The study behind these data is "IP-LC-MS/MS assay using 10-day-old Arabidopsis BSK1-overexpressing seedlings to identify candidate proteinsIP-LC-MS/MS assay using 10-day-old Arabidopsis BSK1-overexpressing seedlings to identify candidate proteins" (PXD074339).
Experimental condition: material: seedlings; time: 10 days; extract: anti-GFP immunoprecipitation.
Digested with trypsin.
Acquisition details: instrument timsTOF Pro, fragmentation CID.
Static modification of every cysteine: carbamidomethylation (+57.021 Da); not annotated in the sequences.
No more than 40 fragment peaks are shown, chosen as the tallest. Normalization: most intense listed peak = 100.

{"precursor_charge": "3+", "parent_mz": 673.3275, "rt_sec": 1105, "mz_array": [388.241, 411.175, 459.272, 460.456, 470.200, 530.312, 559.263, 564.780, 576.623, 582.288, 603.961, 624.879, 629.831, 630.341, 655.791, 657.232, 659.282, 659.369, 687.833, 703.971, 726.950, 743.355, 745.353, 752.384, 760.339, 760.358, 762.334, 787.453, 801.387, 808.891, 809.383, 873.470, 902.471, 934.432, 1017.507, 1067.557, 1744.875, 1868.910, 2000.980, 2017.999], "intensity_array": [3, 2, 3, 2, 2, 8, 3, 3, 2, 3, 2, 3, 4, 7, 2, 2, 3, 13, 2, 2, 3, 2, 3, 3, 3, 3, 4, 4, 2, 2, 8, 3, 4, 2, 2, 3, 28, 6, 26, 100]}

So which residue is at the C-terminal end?
R (arginine).

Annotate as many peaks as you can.
388.241 → y3
459.272 → y4
530.312 → y5
564.780 → y10-NH3^2
629.831 → y11^2
743.355 → y13-NH3^2
760.339 → b6
787.453 → y7
808.891 → y14^2
902.471 → y8
1017.507 → y9
1744.875 → y15
2017.999 → p

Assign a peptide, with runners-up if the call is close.
CLKNEDLQDDKEAANVR
Estimated confidence: almost certain
Close rivals: none in contention

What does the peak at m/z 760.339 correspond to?
m/z 760.339 corresponds to b6, i.e. the first 6 residues (CLKNED), charge 1+.

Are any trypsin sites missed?
The number of missed sites is 2: after K3 and K11.

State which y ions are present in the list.
y3, y4, y5, y7, y8, y9, y11, y14 and y15.

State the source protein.
Sister-chromatid cohesion protein 3 (SCC3, O82265), residues 1016 to 1032.